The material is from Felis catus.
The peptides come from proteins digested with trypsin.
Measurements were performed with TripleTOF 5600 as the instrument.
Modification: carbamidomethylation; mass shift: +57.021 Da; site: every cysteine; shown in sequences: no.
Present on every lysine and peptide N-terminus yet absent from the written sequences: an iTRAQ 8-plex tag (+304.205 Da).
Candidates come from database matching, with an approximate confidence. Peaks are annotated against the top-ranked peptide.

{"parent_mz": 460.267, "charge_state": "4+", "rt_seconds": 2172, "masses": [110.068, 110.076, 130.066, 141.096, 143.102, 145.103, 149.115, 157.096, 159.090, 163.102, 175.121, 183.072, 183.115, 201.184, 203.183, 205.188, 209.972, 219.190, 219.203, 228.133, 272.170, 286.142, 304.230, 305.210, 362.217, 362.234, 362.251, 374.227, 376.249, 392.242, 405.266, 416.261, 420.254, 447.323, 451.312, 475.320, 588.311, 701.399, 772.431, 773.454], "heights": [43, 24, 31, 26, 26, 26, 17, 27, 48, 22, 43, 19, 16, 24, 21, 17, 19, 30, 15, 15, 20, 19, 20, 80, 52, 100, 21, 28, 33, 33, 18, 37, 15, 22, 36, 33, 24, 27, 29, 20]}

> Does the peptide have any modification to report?
The answer is no.

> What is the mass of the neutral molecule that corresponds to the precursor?
Neutral mass = 4 × (m/z − 1.00728) = 1837.039 Da.

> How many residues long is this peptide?
It contains 14 residues.

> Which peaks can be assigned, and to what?
* 175.12 = y1
* 416.26 = y3
* 588.31 = y5
* 701.40 = y6
* 772.43 = y7
* 362.23 = b1
* 475.32 = b2
* 286.14 = y5-NH3^2
* 447.32 = a2

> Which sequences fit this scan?
GLQLNVHALGDLQR (very strong, 99%)

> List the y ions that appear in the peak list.
y1, y3, y5, y6 and y7.